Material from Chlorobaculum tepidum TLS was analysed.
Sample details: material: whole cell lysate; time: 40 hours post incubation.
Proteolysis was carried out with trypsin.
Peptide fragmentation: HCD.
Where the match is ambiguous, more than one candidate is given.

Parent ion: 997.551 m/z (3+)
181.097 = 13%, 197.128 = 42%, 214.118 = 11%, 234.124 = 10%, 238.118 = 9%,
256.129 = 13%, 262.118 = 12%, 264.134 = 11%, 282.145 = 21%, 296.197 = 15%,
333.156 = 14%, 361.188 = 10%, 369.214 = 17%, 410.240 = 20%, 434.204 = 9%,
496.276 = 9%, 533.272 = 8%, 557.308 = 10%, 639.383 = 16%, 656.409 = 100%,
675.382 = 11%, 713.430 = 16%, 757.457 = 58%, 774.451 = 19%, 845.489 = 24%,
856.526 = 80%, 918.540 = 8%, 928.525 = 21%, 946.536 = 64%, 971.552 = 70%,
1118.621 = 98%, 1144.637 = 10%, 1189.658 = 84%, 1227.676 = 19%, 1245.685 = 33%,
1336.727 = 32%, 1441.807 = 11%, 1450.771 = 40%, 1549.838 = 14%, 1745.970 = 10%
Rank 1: KIFGTQVATPTTPVVNFAFDVTPGTLIR [high, 99%]
Monoisotopic mass: 2989.6277 Da; Explained intensity: 94%; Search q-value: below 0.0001; Observed mass: 2989.631 Da; Residues whose order the peaks leave open: K1-Q6, P10-T11, P13-V14, P23-R28
Peaks accounted for:
- 656.409: y6+
- 757.457: y7+
- 856.526: y8+
- 971.552: y9+
- 1118.621: y10+
- 1189.658: y11+
- 1336.727: y12+
- 1450.771: y13+
- 1549.838: y14+
- 1745.970: y16+
- 675.382: b6+
- 774.451: b7+
- 845.489: b8+
- 946.536: b9+
- 1144.637: b11+
- 1245.685: b12+
- 1441.807: b14+
- 639.383: y6-NH3+
- 928.525: b9-H2O+
- 1227.676: b12-H2O+
- 918.540: a9+
- 197.128: int PV
- 214.118: int VN
- 234.124: int NF-CO
- 238.118: int TPG-H2O
- 256.129: int TPG
- 262.118: int NF
- 296.197: int PVV
- 333.156: int NFA
- 361.188: int VNF
- 369.214: int VATP
- 410.240: int PVVN
- 434.204: int FGTQ
- 496.276: int PTTPV
- 557.308: int PVVNF